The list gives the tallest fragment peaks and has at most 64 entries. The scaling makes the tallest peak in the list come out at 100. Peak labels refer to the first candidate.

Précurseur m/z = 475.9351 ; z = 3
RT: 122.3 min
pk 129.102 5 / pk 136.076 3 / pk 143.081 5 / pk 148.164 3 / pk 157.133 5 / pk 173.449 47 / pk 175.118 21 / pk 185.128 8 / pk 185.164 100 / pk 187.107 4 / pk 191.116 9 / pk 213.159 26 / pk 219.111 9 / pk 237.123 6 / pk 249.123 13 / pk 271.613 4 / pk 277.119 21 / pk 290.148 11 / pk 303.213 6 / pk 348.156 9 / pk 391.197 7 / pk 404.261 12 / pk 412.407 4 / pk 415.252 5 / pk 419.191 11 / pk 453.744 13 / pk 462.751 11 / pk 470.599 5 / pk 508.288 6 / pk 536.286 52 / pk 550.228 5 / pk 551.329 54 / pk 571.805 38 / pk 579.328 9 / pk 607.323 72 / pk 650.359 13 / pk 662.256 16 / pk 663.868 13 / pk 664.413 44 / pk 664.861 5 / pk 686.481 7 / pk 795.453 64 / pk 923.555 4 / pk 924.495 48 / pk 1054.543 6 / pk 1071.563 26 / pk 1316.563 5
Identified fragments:
175.118  y1
303.213  y2
404.261  y3
551.329  y4
664.413  y5
795.453  y6
924.495  y7
462.751  y7(2+)
1071.563  y8
536.286  y8(2+)
571.805  y9(2+)
607.323  y10(2+)
663.868  y11(2+)
213.159  b2
453.744  y7-H2O(2+)
1054.543  y8-NH3
185.164  a2
143.081  internal AA
157.133  internal IA-CO
185.128  internal IA
191.116  internal AF-CO
219.111  internal AF
249.123  internal FT
277.119  internal FE
290.148  internal AAF
348.156  internal AFE
419.191  internal AAFE
Shortlist:
* VIAAFEMLFTKR [0.99]
Modifications: none | Theoretical neutral mass: 1424.7850 Da | Share of listed intensity explained: 81% | Backbone bonds with an ion: 11 of 11 | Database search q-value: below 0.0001 | Neutral mass: 1424.783 Da

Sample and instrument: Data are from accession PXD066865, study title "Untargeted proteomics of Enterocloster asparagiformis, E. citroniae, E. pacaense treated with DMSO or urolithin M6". Experimental condition: material: cell lysate; treatment: vehicle (DMSO); time: 4 h. Peptides were generated by digestion with trypsin. What were the spectra measured on? Orbitrap Fusion.